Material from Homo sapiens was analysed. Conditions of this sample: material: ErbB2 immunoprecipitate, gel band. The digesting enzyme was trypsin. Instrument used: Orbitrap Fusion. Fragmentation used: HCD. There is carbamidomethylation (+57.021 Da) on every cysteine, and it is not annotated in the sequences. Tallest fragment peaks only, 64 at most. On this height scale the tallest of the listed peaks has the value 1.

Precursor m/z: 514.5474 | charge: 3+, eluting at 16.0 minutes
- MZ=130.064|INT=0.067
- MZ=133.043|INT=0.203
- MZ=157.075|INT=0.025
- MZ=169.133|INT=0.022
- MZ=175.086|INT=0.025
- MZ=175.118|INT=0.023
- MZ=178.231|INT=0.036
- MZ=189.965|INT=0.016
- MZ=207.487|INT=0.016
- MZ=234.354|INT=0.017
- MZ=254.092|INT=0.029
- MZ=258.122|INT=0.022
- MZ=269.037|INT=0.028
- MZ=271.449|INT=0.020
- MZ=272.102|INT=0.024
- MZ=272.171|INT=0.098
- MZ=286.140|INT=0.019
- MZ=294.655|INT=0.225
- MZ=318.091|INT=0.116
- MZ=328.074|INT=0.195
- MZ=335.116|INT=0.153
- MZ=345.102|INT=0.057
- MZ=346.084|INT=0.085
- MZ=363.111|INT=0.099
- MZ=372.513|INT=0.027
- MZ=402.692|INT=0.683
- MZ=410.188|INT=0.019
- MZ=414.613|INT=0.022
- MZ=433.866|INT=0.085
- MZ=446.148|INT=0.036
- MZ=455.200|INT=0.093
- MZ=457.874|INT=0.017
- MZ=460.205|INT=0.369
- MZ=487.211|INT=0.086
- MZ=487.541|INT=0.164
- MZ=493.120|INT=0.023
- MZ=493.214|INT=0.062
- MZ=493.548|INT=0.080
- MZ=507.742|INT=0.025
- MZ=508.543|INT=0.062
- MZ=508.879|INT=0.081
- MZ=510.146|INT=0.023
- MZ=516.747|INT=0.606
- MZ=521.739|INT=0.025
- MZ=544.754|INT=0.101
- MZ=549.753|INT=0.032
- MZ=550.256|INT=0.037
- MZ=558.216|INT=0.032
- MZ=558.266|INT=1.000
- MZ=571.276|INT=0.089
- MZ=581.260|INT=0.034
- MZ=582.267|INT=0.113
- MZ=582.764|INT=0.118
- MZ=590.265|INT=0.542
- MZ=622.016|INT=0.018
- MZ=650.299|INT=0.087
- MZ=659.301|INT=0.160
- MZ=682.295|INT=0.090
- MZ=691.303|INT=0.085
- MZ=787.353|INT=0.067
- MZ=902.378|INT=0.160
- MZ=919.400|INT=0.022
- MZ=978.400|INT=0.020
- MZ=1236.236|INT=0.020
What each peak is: 133.043 a1, 175.118 y1, 272.171 y2, 286.140 y4-NH3++, 294.655 y4++, 335.116 a2, 345.102 b2-H2O, 363.111 b2, 402.692 y6++, 446.148 b3-CH4SO, 460.205 y7++, 493.214 prec-CH4SO+++, 493.548 prec-CH4SO+++ M+1, 507.742 y8-H2O++, 508.543 prec-H2O+++, 508.879 prec-H2O+++ M+1, 510.146 b3, 516.747 y8++, 558.266 y9-CH4SO++, 571.276 y4-NH3, 581.260 y9-H2O++, 590.265 y9++, 659.301 y10-CH4SO++, 682.295 y10-H2O++, 691.303 y10++, 787.353 y6-NH3, 902.378 y7-NH3, 919.400 y7
Peptide matches:
#1 CW(ox)M(ox)IDSECRPR (prob. 0.90)
Intensity explained: 73%
Bond coverage: 8 of 10
From protein: Receptor tyrosine-protein kinase erbB-2 (ERBB2, P04626)
Residues: 958-968
Species: Homo sapiens